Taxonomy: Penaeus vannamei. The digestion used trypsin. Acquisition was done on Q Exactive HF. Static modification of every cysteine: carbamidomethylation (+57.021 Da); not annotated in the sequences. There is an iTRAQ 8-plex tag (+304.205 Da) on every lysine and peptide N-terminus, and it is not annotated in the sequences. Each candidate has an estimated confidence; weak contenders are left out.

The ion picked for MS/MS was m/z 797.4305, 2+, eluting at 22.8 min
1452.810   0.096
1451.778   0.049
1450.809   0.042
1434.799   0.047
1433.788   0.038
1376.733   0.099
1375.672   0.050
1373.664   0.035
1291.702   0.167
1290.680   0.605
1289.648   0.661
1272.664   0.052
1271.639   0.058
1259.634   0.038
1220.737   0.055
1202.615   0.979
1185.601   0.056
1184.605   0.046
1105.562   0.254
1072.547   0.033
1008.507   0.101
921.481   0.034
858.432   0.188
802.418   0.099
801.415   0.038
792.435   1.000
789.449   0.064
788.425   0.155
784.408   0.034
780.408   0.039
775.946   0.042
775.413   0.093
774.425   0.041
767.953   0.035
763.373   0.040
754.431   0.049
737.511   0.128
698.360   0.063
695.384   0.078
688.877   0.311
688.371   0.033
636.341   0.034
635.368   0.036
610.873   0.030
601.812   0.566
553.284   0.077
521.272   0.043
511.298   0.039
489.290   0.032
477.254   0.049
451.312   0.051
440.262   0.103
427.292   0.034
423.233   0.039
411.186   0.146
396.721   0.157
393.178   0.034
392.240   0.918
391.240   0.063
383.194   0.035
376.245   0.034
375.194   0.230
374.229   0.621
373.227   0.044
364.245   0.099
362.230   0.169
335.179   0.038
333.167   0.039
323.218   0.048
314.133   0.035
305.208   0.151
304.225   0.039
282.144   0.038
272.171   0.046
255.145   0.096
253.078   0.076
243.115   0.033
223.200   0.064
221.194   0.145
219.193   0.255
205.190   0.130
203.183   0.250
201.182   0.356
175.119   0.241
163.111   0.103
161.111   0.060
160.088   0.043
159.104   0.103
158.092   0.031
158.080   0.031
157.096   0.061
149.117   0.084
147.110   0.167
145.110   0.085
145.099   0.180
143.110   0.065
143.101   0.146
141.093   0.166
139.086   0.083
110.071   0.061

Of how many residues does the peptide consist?
13 residues long.

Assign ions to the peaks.
158.092 = y1-NH3; 175.119 = y1; 255.145 = y2-NH3; 272.171 = y2; 282.144 = PPS internal; 314.133 = PSE internal; 364.245 = a1; 392.240 = b1; 396.721 = y8++; 411.186 = PPSE internal; 423.233 = y4-NH3; 440.262 = y4; 489.290 = b2; 511.298 = y5; 521.272 = PPSAPA internal; 553.284 = y11++; 601.812 = y12++; 695.384 = y7; 774.425 = y8-H2O; 775.413 = y8-NH3; 784.408 = b5-H2O; 788.425 = prec-H2O++; 792.435 = y8; 802.418 = b5; 921.481 = y9; 1008.507 = y10; 1105.562 = y11; 1184.605 = y12-H2O; 1185.601 = y12-NH3; 1202.615 = y12

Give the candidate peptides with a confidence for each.
  SPPSEPPSAPAPR [0.99]

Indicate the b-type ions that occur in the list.
b1, b2 and b5.

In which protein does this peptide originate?
Putative arylsulfatase B-like (C7M84_014069, A0A3R7QHQ2), residues 179 to 191.

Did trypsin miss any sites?
None present.

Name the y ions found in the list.
y1, y2, y4, y5, y7, y8, y9, y10, y11 and y12.